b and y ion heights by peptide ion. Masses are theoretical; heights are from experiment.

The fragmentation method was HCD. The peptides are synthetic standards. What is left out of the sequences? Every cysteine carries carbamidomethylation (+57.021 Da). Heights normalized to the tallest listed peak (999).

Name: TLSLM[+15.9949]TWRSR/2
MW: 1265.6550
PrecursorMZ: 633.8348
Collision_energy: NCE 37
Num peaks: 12
175.119 691 y1+
215.139 999 b2+
262.151 229 y2+
302.171 490 b3+
353.193 149 y5++
418.252 63 y3+
483.253 48 y7++
526.769 98 y8++
583.311 54 y9++
604.331 151 y4+
705.379 203 y5+
965.499 58 y7+

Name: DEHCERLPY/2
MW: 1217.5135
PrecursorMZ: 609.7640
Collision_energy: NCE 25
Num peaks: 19
182.081 37 y1+
245.077 24 b2+
279.134 472 y2+
339.184 9 y5++
382.136 207 b3+
392.218 46 y3+
414.159 57 b6++
470.701 178 b7++
487.729 999 y7++
519.227 144 b8++
542.166 55 b4+
548.319 84 y4+
552.251 272 y8++
671.209 43 b5+
677.362 125 y5+
827.310 53 b6+
837.392 359 y6+
940.394 309 b7+
974.451 71 y7+

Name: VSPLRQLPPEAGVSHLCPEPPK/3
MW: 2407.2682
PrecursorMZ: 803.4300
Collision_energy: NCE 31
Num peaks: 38
147.113 136 y1+
171.113 25 y3++
187.108 74 b2+
244.166 307 y2+
341.218 999 y3+
397.748 58 b7++
446.274 78 b8++
489.247 114 y8++
494.801 34 b9++
532.763 110 y9++
553.346 32 b5+
559.322 49 b10++
567.314 123 y5+
594.840 32 b11++
623.351 74 b12++
646.327 84 y12++
672.885 34 b13++
681.404 58 b6+
727.344 142 y6+
759.375 61 y14++
784.931 84 b15++
794.488 407 b7+
807.901 150 y15++
840.428 143 y7+
841.473 180 b16++
921.488 184 b17++
977.487 119 y8+
1034.536 360 b19++
1064.519 152 y9+
1083.062 39 b20++
1111.591 70 y20++
1117.636 101 b10+
1188.674 44 b11+
1220.609 53 y11+
1245.695 116 b12+
1291.646 43 y12+
1344.763 58 b13+
1431.795 67 b14+

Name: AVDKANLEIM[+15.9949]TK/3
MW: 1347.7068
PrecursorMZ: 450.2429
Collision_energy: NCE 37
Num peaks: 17
147.113 407 y1+
171.113 425 b2+
248.160 855 y2+
286.140 108 b3+
395.196 999 y3+
414.235 186 b4+
485.272 217 b5+
508.280 873 y4+
532.294 90 y9++
589.808 40 y10++
599.315 372 b6+
637.323 468 y5+
639.342 32 y11++
712.399 63 b7+
750.407 213 y6+
864.450 288 y7+
935.487 279 y8+

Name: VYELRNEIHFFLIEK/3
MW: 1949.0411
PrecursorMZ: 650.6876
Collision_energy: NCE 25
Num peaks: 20
147.113 705 y1+
263.139 244 b2+
467.263 696 y7++
502.324 155 y4+
509.272 178 b8++
523.805 719 y8++
577.801 739 b9++
645.348 822 y10++
649.392 264 y5+
724.870 320 b11++
779.941 165 y12++
781.412 772 b12++
796.460 539 y6+
837.954 253 b13++
844.462 999 y13++
902.475 745 b14++
904.452 620 b7+
925.994 782 y14++
933.519 287 y7+
1017.536 428 b8+

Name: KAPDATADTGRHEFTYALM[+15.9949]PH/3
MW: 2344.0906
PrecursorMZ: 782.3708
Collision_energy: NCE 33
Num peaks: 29
156.077 699 y1+
200.139 110 b2+
253.130 999 y2+
257.128 12 y4++
400.165 54 y3+
412.219 43 b4+
513.249 17 y4+
562.758 16 y9++
584.286 27 y5+
631.287 10 y10++
675.823 27 b13++
747.349 29 y6+
770.368 24 b8+
788.372 57 y13++
799.882 23 b15++
845.886 23 y14++
848.397 14 y7+
881.404 57 y15++
881.413 57 b16++
916.932 86 b17++
931.928 27 y16++
967.447 42 y17++
973.474 34 b18++
995.466 13 y8+
1024.960 21 y18++
1046.991 15 b19++
1073.487 48 y19++
1109.005 16 y20++
1124.508 31 y9+

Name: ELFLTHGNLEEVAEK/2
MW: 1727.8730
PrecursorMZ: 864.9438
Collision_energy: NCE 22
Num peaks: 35
147.113 253 y1+
243.134 208 b2+
276.155 213 y2+
347.193 402 y3+
390.202 400 b3+
446.261 196 y4+
503.286 166 b4+
563.280 193 y10++
575.304 154 y5+
604.334 219 b5+
613.804 316 y11++
642.317 199 b11++
670.346 516 y12++
691.851 125 b12++
704.346 92 y6+
727.370 131 b13++
741.393 375 b6+
743.880 999 y13++
791.891 155 b14++
798.414 126 b7+
800.422 269 y14++
817.430 98 y7+
912.457 82 b8+
931.473 117 y8+
988.495 883 y9+
1025.542 96 b9+
1125.553 981 y10+
1154.584 172 b10+
1226.601 773 y11+
1283.627 230 b11+
1339.685 172 y12+
1382.695 314 b12+
1453.732 248 b13+
1486.754 60 y13+
1582.775 302 b14+

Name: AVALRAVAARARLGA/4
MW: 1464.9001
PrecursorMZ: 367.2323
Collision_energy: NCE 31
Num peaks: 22
147.076 16 y2+
171.113 47 b2+
242.150 4 b3+
256.171 2 b5++
260.160 4 y3+
322.204 4 y6++
341.224 9 b7++
355.234 2 b4+
357.722 4 y7++
371.232 7 y11+++
393.241 9 y8++
408.926 307 y12+++
412.261 8 b9++
416.262 8 y4+
432.605 999 y13+++
442.775 22 y9++
465.628 316 y14+++
478.293 56 y10++
487.299 25 y5+
511.335 24 b5+
582.372 24 b6+
612.886 5 y12++

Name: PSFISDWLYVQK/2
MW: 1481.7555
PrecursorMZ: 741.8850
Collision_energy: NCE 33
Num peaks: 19
147.113 226 y1+
185.092 826 b2+
275.171 383 y2+
332.160 999 b3+
374.240 470 y3+
445.245 170 b4+
532.277 69 b5+
537.303 576 y4+
647.304 196 b6+
650.387 217 y5+
833.383 113 b7+
836.466 274 y6+
946.467 149 b8+
951.493 185 y7+
1038.526 753 y8+
1109.530 61 b9+
1151.609 298 y9+
1298.678 189 y10+
1385.710 237 y11+